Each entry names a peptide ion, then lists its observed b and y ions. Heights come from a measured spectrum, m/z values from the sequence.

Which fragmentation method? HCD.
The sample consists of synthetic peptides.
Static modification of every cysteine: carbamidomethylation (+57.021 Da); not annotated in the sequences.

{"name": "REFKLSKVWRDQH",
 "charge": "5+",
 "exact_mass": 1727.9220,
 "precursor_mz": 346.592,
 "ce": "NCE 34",
 "ms2": {"156.077": [940, "y1"],"278.135": [40, "y4 2+"],"281.161": [20, "b4 2+"],"284.135": [90, "y2"],"286.151": [1000, "b2"],"337.703": [120, "b5 2+"],"352.518": [10, "y8 3+"],"371.175": [410, "y5 2+"],"381.219": [60, "b6 2+"],"390.212": [20, "y9 3+"],"399.162": [60, "y3"],"420.709": [210, "y6 2+"],"433.219": [300, "b3"],"445.266": [30, "b7 2+"],"484.757": [60, "y7 2+"],"528.273": [100, "y8 2+"],"555.263": [110, "y4"],"561.314": [290, "b4"],"584.815": [10, "y9 2+"],"674.398": [30, "b5"],"741.343": [290, "y5"],"761.430": [20, "b6"],"840.411": [150, "y6"],"968.506": [10, "y7"]}}

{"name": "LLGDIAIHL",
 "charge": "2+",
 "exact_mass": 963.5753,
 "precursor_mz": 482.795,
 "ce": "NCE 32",
 "ms2": {"132.102": [70, "y1"],"227.175": [250, "b2"],"269.161": [1000, "y2"],"382.245": [160, "y3"],"399.224": [30, "b4"],"453.282": [120, "y4"],"566.366": [160, "y5"],"681.393": [70, "y6"],"738.414": [760, "y7"],"851.499": [250, "y8"]}}

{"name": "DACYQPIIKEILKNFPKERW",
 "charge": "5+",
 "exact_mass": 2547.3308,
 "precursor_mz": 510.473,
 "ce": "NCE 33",
 "ms2": {"187.071": [260, "b2"],"205.097": [60, "y1"],"347.102": [220, "b3"],"358.198": [90, "y5 2+"],"361.198": [30, "y2"],"431.732": [40, "y6 2+"],"444.259": [30, "y10 3+"],"487.273": [20, "y11 3+"],"488.754": [70, "y7 2+"],"490.241": [50, "y3"],"510.165": [30, "b4"],"529.972": [180, "y12 3+"],"552.801": [110, "y8 2+"],"567.666": [220, "y13 3+"],"605.361": [90, "y14 3+"],"609.343": [140, "y9 2+"],"618.336": [40, "y4"],"637.712": [1000, "y15 3+"],"665.885": [100, "y10 2+"],"680.398": [20, "y16 3+"],"715.389": [210, "y5"],"730.406": [220, "y11 2+"],"734.753": [30, "y17 3+"],"794.454": [160, "y12 2+"],"850.996": [130, "y13 2+"],"862.457": [40, "y6"],"907.538": [30, "y14 2+"],"956.064": [60, "y15 2+"],"976.500": [60, "y7"]}}

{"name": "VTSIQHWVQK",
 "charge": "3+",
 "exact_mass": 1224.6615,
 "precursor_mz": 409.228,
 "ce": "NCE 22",
 "ms2": {"147.113": [50, "y1"],"201.123": [180, "b2"],"275.171": [30, "y2"],"374.240": [30, "y3"],"413.222": [50, "y6 2+"],"469.764": [70, "y7 2+"],"513.280": [890, "y8 2+"],"560.319": [60, "y4"],"563.804": [1000, "y9 2+"],"697.378": [70, "y5"],"825.437": [50, "y6"],"852.436": [20, "b7"]}}

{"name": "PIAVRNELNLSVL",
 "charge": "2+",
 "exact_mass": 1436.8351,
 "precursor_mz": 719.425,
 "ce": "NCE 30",
 "ms2": {"132.102": [43, "y1"],"211.144": [170, "b2"],"231.170": [202, "y2"],"282.181": [138, "b3"],"318.202": [32, "y3"],"381.250": [32, "b4"],"390.722": [53, "b7 2+"],"431.286": [11, "y4"],"447.264": [106, "b8 2+"],"504.285": [1000, "b9 2+"],"537.351": [32, "b5"],"560.827": [319, "b10 2+"],"604.343": [255, "b11 2+"],"651.394": [21, "b6"],"780.436": [117, "b7"],"893.520": [234, "b8"],"1007.563": [330, "b9"],"1057.600": [21, "y9"],"1120.647": [138, "b10"],"1156.668": [21, "y10"],"1207.679": [223, "b11"],"1227.706": [106, "y11"],"1306.748": [21, "b12"],"1340.790": [11, "y12"]}}

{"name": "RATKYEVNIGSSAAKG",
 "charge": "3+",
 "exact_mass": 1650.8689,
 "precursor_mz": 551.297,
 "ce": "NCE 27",
 "ms2": {"204.134": [300, "y2"],"275.171": [100, "y3"],"310.679": [30, "b5 2+"],"329.193": [90, "b3"],"345.693": [40, "y8 2+"],"346.208": [60, "y4"],"375.201": [150, "b6 2+"],"402.714": [10, "y9 2+"],"424.735": [450, "b7 2+"],"433.241": [70, "y5"],"452.248": [20, "y10 2+"],"457.288": [90, "b4"],"481.756": [170, "b8 2+"],"520.273": [130, "y6"],"538.298": [360, "b9 2+"],"566.809": [40, "b10 2+"],"577.294": [1000, "y7"],"610.325": [20, "b11 2+"],"620.352": [60, "b5"],"653.841": [100, "b12 2+"],"689.360": [190, "b13 2+"],"690.378": [280, "y8"],"724.878": [360, "b14 2+"],"748.391": [20, "y15 2+"],"749.394": [130, "b6"],"804.421": [310, "y9"],"848.462": [80, "b7"],"903.489": [90, "y10"],"962.505": [60, "b8"],"1032.532": [20, "y11"]}}

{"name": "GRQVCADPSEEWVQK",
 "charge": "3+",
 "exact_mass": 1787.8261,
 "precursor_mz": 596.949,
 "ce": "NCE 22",
 "ms2": {"147.113": [90, "y1"],"214.130": [10, "b2"],"275.171": [60, "y2"],"301.147": [110, "b5 2+"],"336.666": [100, "b6 2+"],"374.240": [30, "y3"],"394.179": [300, "b7 2+"],"441.257": [140, "b4"],"442.706": [40, "b8 2+"],"486.222": [50, "b9 2+"],"501.748": [1000, "y8 2+"],"550.743": [30, "b10 2+"],"559.262": [80, "y9 2+"],"560.319": [40, "y4"],"601.287": [90, "b5"],"615.264": [20, "b11 2+"],"672.325": [120, "b6"],"674.796": [20, "y11 2+"],"689.362": [100, "y5"],"708.304": [30, "b12 2+"],"757.838": [30, "b13 2+"],"787.352": [560, "b7"],"788.359": [250, "y13 2+"],"818.404": [100, "y6"],"905.436": [90, "y7"],"971.436": [20, "b9"],"1002.489": [370, "y8"],"1117.516": [30, "y9"],"1188.553": [20, "y10"]}}

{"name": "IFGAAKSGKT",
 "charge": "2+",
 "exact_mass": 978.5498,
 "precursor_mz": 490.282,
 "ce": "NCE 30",
 "ms2": {"120.066": [90, "y1"],"248.160": [30, "y2"],"261.160": [240, "b2"],"318.181": [100, "b3"],"331.695": [20, "y7 2+"],"360.206": [120, "y8 2+"],"389.218": [10, "b4"],"392.214": [50, "y4"],"433.740": [390, "y9 2+"],"520.309": [50, "y5"],"591.346": [100, "y6"],"662.383": [50, "y7"],"719.405": [1000, "y8"],"860.499": [20, "b9"],"866.473": [340, "y9"]}}

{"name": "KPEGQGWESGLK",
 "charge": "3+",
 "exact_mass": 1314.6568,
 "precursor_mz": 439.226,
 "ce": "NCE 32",
 "ms2": {"147.113": [480, "y1"],"202.629": [20, "y4 2+"],"226.155": [270, "b2"],"260.197": [140, "y2"],"270.642": [20, "b5 2+"],"317.218": [260, "y3"],"355.198": [150, "b3"],"360.190": [40, "y6 2+"],"392.193": [30, "b7 2+"],"404.250": [860, "y4"],"412.219": [110, "b4"],"533.293": [1000, "y5"],"540.278": [180, "b5"],"585.283": [20, "b11 2+"],"597.299": [520, "b6"],"719.372": [130, "y6"],"776.394": [180, "y7"],"783.378": [140, "b7"]}}

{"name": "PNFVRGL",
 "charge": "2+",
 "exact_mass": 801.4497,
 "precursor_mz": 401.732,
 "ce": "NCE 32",
 "ms2": {"132.102": [20, "y1"],"189.123": [10, "y2"],"212.103": [180, "b2"],"336.185": [40, "b6 2+"],"345.224": [140, "y3"],"359.171": [20, "b3"],"444.293": [170, "y4"],"591.361": [480, "y5"],"671.362": [50, "b6"],"705.404": [1000, "y6"]}}

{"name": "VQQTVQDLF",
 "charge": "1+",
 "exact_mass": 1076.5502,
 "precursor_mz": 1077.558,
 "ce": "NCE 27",
 "ms2": {"166.086": [54, "y1"],"228.134": [652, "b2"],"279.170": [43, "y2"],"356.193": [598, "b3"],"457.241": [1000, "b4"],"522.256": [337, "y4"],"556.309": [685, "b5"],"621.324": [109, "y5"],"684.367": [207, "b6"],"722.372": [54, "y6"],"799.394": [413, "b7"],"850.430": [141, "y7"],"912.479": [239, "b8"],"978.489": [22, "y8"]}}